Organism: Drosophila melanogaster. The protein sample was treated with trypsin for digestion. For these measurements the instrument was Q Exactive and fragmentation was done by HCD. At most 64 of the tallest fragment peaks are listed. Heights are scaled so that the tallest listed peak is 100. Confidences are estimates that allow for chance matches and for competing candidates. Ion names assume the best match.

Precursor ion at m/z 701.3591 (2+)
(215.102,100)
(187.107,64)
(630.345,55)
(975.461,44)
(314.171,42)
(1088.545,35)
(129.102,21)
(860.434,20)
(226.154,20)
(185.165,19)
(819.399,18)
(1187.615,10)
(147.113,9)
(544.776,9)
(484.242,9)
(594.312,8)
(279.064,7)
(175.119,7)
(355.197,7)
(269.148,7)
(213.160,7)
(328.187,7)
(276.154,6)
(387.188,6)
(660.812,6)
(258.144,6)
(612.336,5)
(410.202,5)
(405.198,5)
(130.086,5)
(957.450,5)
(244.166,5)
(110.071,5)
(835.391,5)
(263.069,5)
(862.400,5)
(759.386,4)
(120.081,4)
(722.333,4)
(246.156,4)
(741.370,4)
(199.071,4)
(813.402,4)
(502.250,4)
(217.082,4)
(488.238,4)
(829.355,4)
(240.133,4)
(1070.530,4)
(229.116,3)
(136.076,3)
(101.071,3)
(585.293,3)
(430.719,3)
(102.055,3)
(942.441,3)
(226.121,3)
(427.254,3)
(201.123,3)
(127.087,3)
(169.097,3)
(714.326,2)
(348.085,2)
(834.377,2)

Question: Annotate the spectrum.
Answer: 147.113 -> y1 | 276.154 -> y2 | 405.198 -> y3 | 630.345 -> y5 | 759.386 -> y6 | 860.434 -> y7 | 430.719 -> y7++ | 975.461 -> y8 | 488.238 -> y8++ | 1088.545 -> y9 | 544.776 -> y9++ | 1187.615 -> y10 | 594.312 -> y10++ | 215.102 -> b2 | 314.171 -> b3 | 427.254 -> b4 | 129.102 -> y1-H2O | 130.086 -> y1-NH3 | 258.144 -> y2-H2O | 387.188 -> y3-H2O | 612.336 -> y5-H2O | 741.370 -> y6-H2O | 957.450 -> y8-H2O | 1070.530 -> y9-H2O | 187.107 -> a2 | 185.165 -> int(VI-CO) | 199.071 -> int(DT-H2O) | 201.123 -> int(ID-CO) | 213.160 -> int(VI) | 217.082 -> int(DT) | 226.154 -> int(PK) | 229.116 -> int(ID) | 328.187 -> int(VID) | 355.197 -> int(EPK) | 484.242 -> int(EPKE) | 102.055 -> immonium E

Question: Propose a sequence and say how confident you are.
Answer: DVVIDTEPKEEK [0.99]

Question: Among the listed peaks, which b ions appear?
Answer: b2, b3 and b4.

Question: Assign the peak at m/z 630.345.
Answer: At m/z 630.345: y5, corresponding to the last 5 residues (PKEEK), charge 1+.

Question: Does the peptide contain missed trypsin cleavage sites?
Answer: n = 1; after K9.

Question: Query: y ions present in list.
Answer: y1, y2, y3, y5, y6, y7, y8, y9 and y10.